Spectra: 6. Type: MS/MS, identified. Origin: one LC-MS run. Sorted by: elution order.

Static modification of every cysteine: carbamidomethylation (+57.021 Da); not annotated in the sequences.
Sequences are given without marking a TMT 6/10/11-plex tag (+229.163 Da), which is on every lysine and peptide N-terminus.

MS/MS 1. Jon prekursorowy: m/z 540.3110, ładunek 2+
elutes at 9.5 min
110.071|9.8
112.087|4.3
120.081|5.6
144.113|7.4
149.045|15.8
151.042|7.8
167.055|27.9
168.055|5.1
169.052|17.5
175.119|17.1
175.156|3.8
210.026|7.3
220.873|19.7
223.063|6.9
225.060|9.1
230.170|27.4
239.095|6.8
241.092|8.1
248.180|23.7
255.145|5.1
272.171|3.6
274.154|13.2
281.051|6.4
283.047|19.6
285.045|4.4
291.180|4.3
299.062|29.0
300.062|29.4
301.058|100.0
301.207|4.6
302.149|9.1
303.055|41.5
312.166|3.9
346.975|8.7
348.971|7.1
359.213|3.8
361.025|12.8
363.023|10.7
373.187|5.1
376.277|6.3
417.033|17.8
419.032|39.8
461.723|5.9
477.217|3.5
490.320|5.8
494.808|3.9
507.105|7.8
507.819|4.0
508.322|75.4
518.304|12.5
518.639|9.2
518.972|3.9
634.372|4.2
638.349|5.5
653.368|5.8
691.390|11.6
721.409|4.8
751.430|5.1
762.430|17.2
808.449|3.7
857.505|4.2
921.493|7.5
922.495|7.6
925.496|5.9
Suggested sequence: EHAALGPR 90%
Elemental formula: C44[13C]4H79N14[15N]O13 | Theoretical neutral mass: 1078.6086 Da | Bonds covered: 5 of 7 | Residues the ladder does not order: H2-A4
Peak assignments: y1 (175.12); y2 (272.17); y7 (721.41); b1 (359.21); b4 (638.35); b5 (751.43); b6 (808.45); y2-NH3 (255.15); y3-NH3 (312.17); immonium H (110.07); immonium R-NH3 (112.09); intact tag (230.17)

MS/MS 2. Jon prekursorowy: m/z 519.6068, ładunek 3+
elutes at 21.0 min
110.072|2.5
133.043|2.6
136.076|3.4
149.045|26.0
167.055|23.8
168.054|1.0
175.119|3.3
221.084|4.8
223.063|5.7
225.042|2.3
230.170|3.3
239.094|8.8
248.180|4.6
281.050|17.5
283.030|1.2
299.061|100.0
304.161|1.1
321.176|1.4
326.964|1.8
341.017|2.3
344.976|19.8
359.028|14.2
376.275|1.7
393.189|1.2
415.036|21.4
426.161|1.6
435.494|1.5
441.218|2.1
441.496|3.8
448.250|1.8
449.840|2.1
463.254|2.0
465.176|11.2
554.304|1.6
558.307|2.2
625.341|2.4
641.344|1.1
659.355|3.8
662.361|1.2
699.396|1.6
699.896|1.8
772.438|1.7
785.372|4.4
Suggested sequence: AQETLCALHER 90%
Elemental formula: C62[13C]4H110N19[15N]O21S | Theoretical neutral mass: 1555.7980 Da | Bonds covered: 8 of 10 | Protein's organism: Oceanidesulfovibrio marinus | Residues the ladder does not order: A1-E3
Peak assignments: y1 (175.12); y2 (304.16); y3 (441.22); y4 (554.30); y5 (625.34); y6 (785.37); y6++ (393.19); b3 (558.31); b4 (659.36); b5 (772.44); b4-H2O (641.34); immonium H (110.07); immonium C(cam) (133.04); intact tag (230.17)

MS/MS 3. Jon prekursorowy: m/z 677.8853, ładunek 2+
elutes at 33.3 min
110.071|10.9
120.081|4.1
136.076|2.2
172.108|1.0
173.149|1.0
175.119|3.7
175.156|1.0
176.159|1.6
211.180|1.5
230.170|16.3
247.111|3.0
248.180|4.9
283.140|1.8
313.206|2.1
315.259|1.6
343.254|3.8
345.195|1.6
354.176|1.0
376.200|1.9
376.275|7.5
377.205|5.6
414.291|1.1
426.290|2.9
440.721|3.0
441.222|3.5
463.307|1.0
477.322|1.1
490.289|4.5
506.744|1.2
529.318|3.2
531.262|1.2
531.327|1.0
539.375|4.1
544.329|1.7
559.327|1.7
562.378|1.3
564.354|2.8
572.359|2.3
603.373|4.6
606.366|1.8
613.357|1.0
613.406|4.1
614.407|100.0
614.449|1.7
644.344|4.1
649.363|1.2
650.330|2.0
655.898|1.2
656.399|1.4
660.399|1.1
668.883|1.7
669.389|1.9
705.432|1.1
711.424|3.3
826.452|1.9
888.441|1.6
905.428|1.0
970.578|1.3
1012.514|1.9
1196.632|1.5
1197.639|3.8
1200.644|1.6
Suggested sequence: LADDFTSK 90%
Elemental formula: C55[13C]8H101N11[15N]2O19 | Theoretical neutral mass: 1353.7546 Da | Bonds covered: 7 of 7 | Residues the ladder does not order: none
Peak assignments: y1 (376.28); y2 (463.31); y3 (564.35); y4 (711.42); y5 (826.45); y7 (1012.51); b1 (343.25); b2 (414.29); b3 (529.32); b4 (644.34); a1 (315.26); parent-H2O++ (668.88); immonium F (120.08); intact tag (230.17); parent-H2O++ isotope (669.39)

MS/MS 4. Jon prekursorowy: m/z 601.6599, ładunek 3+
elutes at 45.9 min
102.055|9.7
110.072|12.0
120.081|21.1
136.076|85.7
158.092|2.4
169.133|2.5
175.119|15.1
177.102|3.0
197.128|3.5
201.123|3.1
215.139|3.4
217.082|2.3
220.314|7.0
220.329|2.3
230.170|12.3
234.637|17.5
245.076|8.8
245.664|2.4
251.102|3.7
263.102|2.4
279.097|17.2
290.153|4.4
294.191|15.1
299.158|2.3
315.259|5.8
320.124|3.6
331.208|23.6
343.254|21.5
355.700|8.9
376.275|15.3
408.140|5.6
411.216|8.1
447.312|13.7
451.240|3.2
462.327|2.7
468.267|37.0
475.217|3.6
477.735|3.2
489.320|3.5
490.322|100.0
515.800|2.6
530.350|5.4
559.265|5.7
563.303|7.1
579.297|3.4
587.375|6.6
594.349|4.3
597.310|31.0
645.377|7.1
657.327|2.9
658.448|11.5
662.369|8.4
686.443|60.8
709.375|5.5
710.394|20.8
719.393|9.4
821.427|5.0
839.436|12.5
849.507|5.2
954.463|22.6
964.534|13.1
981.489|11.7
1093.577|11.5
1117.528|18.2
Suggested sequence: IFPVYDELEHGVR 99%
Elemental formula: C81[13C]4H128N19[15N]O23 | Theoretical neutral mass: 1801.9566 Da | Bonds covered: 11 of 12 | Residues the ladder does not order: G11-V12
Peak assignments: y1 (175.12); y3 (331.21); y4 (468.27); y4++ (234.64); y5 (597.31); y5++ (299.16); y6 (710.39); y6++ (355.70); y7 (839.44); y8 (954.46); y8++ (477.74); y9 (1117.53); y9++ (559.27); y11++ (657.33); b1 (343.25); b2 (490.32); b3 (587.38); b4 (686.44); b5 (849.51); b6 (964.53); b7 (1093.58); y1-NH3 (158.09); y4-NH3 (451.24); y5-H2O (579.30); y5-H2O++ (290.15); y7-H2O (821.43); y7-H2O++ (411.22); a1 (315.26); a2 (462.33); a4 (658.45); internal PV-CO (169.13); internal PV (197.13); internal DE-CO (217.08); internal DE (245.08); internal YD-CO (251.10); internal YD (279.10); internal YDE (408.14); internal PVYD (475.22); immonium E (102.06); immonium H (110.07); immonium F (120.08); immonium Y (136.08); intact tag (230.17)
Apparently also in the isolation window: GEFVGFDIDM[+15.9949]AK, 3+, precursor 601.65. Ions: y1 (376.28); y2 (447.31); b3 (563.30); y3 (594.35); b4 (662.37); y4 (709.38); b5 (719.39); b7 (981.49)

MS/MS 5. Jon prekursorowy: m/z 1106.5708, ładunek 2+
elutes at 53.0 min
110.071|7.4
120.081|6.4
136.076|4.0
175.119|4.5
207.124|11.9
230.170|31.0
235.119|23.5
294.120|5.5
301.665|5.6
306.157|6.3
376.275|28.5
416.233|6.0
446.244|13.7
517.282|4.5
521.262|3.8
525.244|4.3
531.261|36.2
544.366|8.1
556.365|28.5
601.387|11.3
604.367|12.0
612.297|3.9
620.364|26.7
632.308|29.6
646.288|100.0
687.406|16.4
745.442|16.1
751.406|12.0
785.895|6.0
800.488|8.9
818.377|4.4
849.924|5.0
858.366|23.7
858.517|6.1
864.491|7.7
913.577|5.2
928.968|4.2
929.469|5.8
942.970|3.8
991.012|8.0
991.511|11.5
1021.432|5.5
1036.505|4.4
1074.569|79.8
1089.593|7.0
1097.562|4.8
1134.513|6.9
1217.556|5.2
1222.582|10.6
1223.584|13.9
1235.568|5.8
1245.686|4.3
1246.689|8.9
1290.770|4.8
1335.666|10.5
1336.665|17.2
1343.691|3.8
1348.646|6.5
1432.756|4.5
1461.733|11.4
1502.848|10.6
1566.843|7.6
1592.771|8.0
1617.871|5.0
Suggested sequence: GEDDPDYLTIIMPM[+15.9949]K 95%; or GEDDPDYLTIIM[+15.9949]PMK 5%
Elemental formula: C92[13C]8H160N18[15N]2O31S2 | Theoretical neutral mass: 2211.1209 Da | Bonds covered: 11 of 14 | Protein's organism: Oceanidesulfovibrio marinus | Residues the ladder does not order: G1-E2, P5-D6, P13-M14
Peak assignments for the first candidate: y1 (376.28); y3 (620.36); y4 (751.41); y5 (864.49); y11 (1566.84); b2 (416.23); b3 (531.26); b4 (646.29); b6 (858.37); b7 (1021.43); b8 (1134.51); b9 (1235.57); b10 (1348.65); b11 (1461.73); b12 (1592.77); y3-CH4SO (556.37); y4-CH4SO (687.41); y5-CH4SO (800.49); y6-CH4SO (913.58); y9-CH4SO (1290.77); y11-CH4SO (1502.85); y12-CH4SO (1617.87); b9-H2O (1217.56); parent-CH4SO++ (1074.57); parent-H2O++ (1097.56); immonium Y (136.08); intact tag (230.17)

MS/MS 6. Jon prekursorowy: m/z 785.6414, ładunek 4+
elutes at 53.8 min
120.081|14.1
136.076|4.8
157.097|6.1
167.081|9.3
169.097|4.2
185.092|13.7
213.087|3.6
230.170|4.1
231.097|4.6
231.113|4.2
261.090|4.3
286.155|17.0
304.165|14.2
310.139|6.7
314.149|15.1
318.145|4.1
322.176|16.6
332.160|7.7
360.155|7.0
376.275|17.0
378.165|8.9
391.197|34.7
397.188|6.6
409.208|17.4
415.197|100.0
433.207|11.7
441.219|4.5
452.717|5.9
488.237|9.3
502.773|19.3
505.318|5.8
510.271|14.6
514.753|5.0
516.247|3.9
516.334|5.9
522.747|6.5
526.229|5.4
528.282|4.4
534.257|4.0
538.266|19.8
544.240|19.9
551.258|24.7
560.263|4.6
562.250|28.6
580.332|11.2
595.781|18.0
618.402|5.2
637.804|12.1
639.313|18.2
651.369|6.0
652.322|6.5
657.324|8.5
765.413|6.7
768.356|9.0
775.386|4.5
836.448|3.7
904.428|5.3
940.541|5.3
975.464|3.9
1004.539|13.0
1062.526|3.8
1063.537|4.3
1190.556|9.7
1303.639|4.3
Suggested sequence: ALDMDEASGALISSVMEGEPAANAGM[+15.9949]K 90%
Elemental formula: C125[13C]8H221N31[15N]2O47S3 | Theoretical neutral mass: 3138.5289 Da | Bonds covered: 11 of 26 | Protein's organism: Oceanidesulfovibrio marinus | Residues the ladder does not order: A1-D5, S8-A10, I12-E19, P20-A21, G25-M26
Peak assignments: y1 (376.28); y3 (580.33); y4 (651.37); y5 (765.41); y6 (836.45); y8 (1004.54); y8++ (502.77); b5 (775.39); b6 (904.43); b7 (975.46); b10 (1190.56); b11 (1303.64); y3-CH4SO (516.33); y8-CH4SO (940.54); intact tag (230.17)

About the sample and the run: Species sampled: Oceanidesulfovibrio marinus. Experimental condition: run type: fraction series; strain: CS1; material: cells. The peptides result from digestion with trypsin. How were the spectra acquired? On Q Exactive Plus, using HCD.